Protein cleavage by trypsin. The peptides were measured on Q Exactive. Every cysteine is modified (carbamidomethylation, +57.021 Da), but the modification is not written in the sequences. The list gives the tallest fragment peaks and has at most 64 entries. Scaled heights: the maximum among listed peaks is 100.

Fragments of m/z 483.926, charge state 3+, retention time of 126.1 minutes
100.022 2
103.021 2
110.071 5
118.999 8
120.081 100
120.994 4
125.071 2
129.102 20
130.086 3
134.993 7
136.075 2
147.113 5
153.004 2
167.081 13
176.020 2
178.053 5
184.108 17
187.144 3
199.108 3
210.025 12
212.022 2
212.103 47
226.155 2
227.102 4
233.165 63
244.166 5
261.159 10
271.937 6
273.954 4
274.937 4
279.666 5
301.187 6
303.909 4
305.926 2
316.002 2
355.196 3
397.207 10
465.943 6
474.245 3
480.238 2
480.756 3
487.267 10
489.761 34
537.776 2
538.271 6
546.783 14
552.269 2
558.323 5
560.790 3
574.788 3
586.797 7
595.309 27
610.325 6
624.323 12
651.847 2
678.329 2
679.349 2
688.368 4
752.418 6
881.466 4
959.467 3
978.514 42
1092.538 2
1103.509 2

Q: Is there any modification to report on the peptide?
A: No modifications to list.

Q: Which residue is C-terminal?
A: K (lysine).

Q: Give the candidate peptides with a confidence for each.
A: FLPNPEKHWGPK 99%

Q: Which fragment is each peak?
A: 110.071 imm(H); 120.081 imm(F); 129.102 y_1-H2O; 130.086 y_1-NH3; 147.113 y_1; 184.108 internal-PN-CO; 199.108 internal-PE-CO; 212.103 internal-PN; 226.155 y_2-H2O; 227.102 internal-PE; 233.165 a_2; 244.166 y_2; 261.159 b_2; 301.187 y_3; 355.196 internal-PEK; 397.207 y_10(3+); 480.756 y_8-H2O(2+); 487.267 y_4; 489.761 y_8(2+); 537.776 y_9-H2O(2+); 538.271 y_9-NH3(2+); 546.783 y_9(2+); 586.797 y_10-NH3(2+); 595.309 y_10(2+); 624.323 y_5; 651.847 y_11(2+); 752.418 y_6; 881.466 y_7; 978.514 y_8